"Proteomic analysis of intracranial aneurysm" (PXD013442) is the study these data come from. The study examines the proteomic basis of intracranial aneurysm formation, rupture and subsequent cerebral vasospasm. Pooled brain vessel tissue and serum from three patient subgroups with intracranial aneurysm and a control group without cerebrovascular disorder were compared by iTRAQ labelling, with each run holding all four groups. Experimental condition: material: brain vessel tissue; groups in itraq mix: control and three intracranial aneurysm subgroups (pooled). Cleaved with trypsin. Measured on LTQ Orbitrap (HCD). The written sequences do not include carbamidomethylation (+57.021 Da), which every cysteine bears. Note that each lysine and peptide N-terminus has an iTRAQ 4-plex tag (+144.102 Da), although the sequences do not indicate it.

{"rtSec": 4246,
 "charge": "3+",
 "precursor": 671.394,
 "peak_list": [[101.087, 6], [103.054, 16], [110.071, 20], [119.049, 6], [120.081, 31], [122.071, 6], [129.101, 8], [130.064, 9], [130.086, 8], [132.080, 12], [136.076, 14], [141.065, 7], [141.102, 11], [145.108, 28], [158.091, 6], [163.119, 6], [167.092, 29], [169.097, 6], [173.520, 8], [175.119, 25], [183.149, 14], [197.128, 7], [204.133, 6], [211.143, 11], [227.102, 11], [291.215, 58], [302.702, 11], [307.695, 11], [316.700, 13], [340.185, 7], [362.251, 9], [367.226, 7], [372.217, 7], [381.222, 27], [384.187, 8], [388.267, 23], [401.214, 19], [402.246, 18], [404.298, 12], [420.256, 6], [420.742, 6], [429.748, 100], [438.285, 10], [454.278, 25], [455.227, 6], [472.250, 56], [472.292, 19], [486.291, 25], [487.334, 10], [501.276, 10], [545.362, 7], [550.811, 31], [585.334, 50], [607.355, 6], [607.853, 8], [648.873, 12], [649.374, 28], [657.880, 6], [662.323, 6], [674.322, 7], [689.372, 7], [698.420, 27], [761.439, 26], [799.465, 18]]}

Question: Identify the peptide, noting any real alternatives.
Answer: KQSEPLEITLLAPER (0.99)

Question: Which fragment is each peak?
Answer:
175.119	y1
401.214	y3
472.250	y4
585.334	y5
698.420	y6
799.465	y7
545.362	b2
316.700	b3 2+
761.439	b4
381.222	b4 2+
429.748	b5 2+
486.291	b6 2+
550.811	b7 2+
607.355	b8 2+
657.880	b9 2+
158.091	y1-NH3
384.187	y3-NH3
455.227	y4-NH3
307.695	b3-H2O 2+
372.217	b4-H2O 2+
420.742	b5-H2O 2+
648.873	b9-H2O 2+
141.102	int(AP-CO)
169.097	int(AP)
183.149	int(PL-CO)
211.143	int(PL)
227.102	int(EP)
340.185	int(EPL)
145.108	whole tag
607.853	b8 2+ iso1

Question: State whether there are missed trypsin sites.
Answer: The chain stayed uncut after K1, which makes 1.

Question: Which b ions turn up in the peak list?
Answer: b2, b3, b4, b5, b6, b7, b8 and b9.

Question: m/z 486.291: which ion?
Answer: m/z 486.291, ion b6 2+, the first 6 residues (KQSEPL), charge 2+.